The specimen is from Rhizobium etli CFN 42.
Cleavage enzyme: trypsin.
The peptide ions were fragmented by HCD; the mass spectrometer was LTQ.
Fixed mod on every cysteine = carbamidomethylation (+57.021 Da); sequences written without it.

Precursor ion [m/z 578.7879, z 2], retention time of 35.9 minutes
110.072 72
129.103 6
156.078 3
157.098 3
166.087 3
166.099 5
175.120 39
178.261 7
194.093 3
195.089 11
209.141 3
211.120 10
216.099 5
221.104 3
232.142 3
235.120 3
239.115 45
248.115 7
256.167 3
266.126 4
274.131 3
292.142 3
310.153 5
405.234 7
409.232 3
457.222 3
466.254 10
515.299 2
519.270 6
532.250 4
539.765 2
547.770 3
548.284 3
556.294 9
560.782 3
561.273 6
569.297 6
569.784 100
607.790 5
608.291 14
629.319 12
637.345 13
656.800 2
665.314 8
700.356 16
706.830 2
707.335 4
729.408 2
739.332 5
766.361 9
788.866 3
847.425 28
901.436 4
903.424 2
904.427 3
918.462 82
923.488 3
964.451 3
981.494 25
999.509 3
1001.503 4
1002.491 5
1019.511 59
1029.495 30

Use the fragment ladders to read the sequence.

In neutral form, the 2+ precursor at m/z 578.7879 has a mass of 1155.561 Da.

y ions in order from the C-terminus, measured from water plus a proton (19.018):
y1 175.120: +156.102 = R
y3 409.232: +234.112 = tentatively A + Y, or F + S, or H + P, order unknown
y4 466.254: +57.022 = G
y5 629.319: +163.065 = Y
y6 700.356: +71.037 = A
y7 847.425: +147.069 = F
y8 918.462: +71.037 = A
y9 1019.511: +101.049 = T
End of the y ladder to MH+: 137.06 = H

Reading the b ions from the N-terminus, with a proton (1.007) as the start:
b2 239.115: +238.108 = tentatively H + T, order unknown
b3 310.153: +71.038 = A
b4 457.222: +147.069 = F

What the steps support is HTAFAYG<gap 234.112>R; they leave the rest open.

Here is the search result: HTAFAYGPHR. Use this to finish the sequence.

PH weighs 234.112, for the gap of 234.112.
The whole peptide comes to 1155.557 Da, against 1155.561 measured.

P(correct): 0.99
Matched peaks: 175.120 (y1 +R) | 409.232 (y3 +PH) | 466.254 (y4 +G) | 629.319 (y5 +Y) | 700.356 (y6 +A) | 847.425 (y7 +F) | 918.462 (y8 +A) | 1019.511 (y9 +T) | 239.115 (b2 +HT) | 310.153 (b3 +A) | 457.222 (b4 +F) | 901.436 (y8-NH3) | 1001.503 (y9-H2O) | 1002.491 (y9-NH3) | 221.104 (b2-H2O) | 292.142 (b3-H2O) | 964.451 (b9-H2O) | 211.120 (a2) | 569.784 (parent-H2O++) | 235.120 (internal PH) | 110.072 (imm. H)
Probable co-eluting peptide: GVVM[Oxidation]NPVDHPHGGGEGR (3+, m/z 577.61): 157.098 (b2) | 232.142 (y2) | 256.167 (b3) | 532.250 (y6) | 766.361 (y8) | 903.424 (y9)